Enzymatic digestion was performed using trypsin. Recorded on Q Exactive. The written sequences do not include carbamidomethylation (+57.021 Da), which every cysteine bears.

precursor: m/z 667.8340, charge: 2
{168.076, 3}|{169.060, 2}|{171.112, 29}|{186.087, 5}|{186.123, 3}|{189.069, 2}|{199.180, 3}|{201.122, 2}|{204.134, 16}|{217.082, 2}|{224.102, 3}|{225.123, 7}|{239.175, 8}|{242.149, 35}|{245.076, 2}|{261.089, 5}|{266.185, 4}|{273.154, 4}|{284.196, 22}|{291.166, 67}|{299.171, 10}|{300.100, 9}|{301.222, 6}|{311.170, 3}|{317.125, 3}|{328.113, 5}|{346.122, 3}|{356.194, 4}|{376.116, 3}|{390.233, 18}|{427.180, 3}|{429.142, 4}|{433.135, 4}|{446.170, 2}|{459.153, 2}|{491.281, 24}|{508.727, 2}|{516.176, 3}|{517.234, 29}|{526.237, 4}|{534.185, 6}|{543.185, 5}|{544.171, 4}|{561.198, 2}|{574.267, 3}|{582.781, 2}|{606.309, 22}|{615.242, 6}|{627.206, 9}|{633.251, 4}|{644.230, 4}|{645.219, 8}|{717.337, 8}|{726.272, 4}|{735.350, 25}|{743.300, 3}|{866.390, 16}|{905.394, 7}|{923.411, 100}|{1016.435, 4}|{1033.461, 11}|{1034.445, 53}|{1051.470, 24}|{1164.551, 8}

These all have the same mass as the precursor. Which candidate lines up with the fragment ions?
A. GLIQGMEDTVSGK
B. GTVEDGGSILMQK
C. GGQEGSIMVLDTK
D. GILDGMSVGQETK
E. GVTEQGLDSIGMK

Option A.

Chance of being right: 99%
What each peak is: b2 = 171.11 | int QG = 186.09 | y2-H2O = 186.12 | int GM = 189.07 | int TV = 201.12 | y2 = 204.13 | int DT = 217.08 | int IQ = 242.15 | int ED = 245.08 | int ME = 261.09 | b3-H2O = 266.19 | y3-H2O = 273.15 | b3 = 284.20 | y3 = 291.17 | int IQG = 299.17 | int QGM = 317.13 | int EDT-H2O = 328.11 | int EDT = 346.12 | int MED = 376.12 | y4 = 390.23 | int GMED = 433.14 | int QGME = 446.17 | y5 = 491.28 | y10-H2O++ = 517.23 | y10++ = 526.24 | y11-NH3++ = 574.27 | y11++ = 582.78 | y6 = 606.31 | y7-H2O = 717.34 | y7 = 735.35 | y8 = 866.39 | y9-H2O = 905.39 | y9 = 923.41 | y10-H2O = 1033.46 | y10-NH3 = 1034.45 | y10 = 1051.47 | y11 = 1164.55